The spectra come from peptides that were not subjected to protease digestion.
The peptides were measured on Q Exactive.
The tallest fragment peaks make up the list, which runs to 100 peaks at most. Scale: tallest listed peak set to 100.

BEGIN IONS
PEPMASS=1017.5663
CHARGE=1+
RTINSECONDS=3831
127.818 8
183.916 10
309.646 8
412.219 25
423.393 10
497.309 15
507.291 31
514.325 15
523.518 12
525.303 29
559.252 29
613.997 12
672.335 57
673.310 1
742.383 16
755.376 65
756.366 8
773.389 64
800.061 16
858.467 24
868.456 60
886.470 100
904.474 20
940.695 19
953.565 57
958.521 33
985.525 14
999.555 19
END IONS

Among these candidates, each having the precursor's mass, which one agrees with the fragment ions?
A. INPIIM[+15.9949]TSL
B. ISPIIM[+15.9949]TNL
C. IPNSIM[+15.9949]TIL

C, i.e. IPNSIM[+15.9949]TIL.

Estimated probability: 99%
Peaks accounted for:
904.47 y8
412.22 b4
525.30 b5
672.34 b6
773.39 b7
886.47 b8
507.29 b5-H2O
755.38 b7-H2O
756.37 b7-NH3
868.46 b8-H2O
497.31 a5
953.57 prec-CH4SO
999.56 prec-H2O
559.25 internal PNSIM[+15.9949]